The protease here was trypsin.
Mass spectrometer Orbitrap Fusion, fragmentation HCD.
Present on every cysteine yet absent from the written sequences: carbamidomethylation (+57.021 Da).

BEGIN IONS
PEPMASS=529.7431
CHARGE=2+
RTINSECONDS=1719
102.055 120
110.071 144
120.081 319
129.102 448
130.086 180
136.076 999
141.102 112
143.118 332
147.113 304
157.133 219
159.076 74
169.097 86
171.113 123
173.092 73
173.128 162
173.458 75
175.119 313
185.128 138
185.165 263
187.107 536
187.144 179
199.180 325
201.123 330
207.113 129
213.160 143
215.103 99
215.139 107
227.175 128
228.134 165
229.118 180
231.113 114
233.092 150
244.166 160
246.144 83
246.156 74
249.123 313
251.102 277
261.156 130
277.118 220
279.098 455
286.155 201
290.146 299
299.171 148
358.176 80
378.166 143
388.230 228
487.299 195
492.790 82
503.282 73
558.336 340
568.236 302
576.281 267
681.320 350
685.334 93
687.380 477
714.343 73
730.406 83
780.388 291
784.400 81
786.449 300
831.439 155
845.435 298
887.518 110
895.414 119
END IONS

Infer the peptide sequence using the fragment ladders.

Charge 2+ and m/z 529.7431 put the neutral mass of the precursor at 1057.472 Da.

y ions, from the C-terminus, starting at water plus a proton (19.018):
y1 175.119: +156.101 = R
y2 290.146: +115.027 = D
y4 568.236: +278.090 = tentatively D + Y, or F + M, or M + M(+15.99), order unknown
y5 681.320: +113.084 = L/I
y6 780.388: +99.068 = V
y7 895.414: +115.026 = D
Taking the last y ion from MH+ leaves 163.06 = Y

In the b series, reading runs from the N-terminus and begins at a proton (1.007):
b2 279.098: +278.091 = tentatively D + Y, or F + M, or M + M(+15.99), order unknown
b3 378.166: +99.068 = V

Putting the steps together: YDVL<gap 278.090>DR. This is not a full sequence. Any L could be I.

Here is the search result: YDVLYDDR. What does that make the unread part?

278.090: YD, 278.090 by calculation
Calculated mass 1057.472 Da; observed 1057.472 Da.

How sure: 99%
Explained peaks: {"imm Y": 136.08, "b2": 279.10, "y5": 681.32, "y1": 175.12, "y4": 568.24, "y2": 290.15, "y6": 780.39, "a2": 251.10, "b3": 378.17, "y7": 895.41}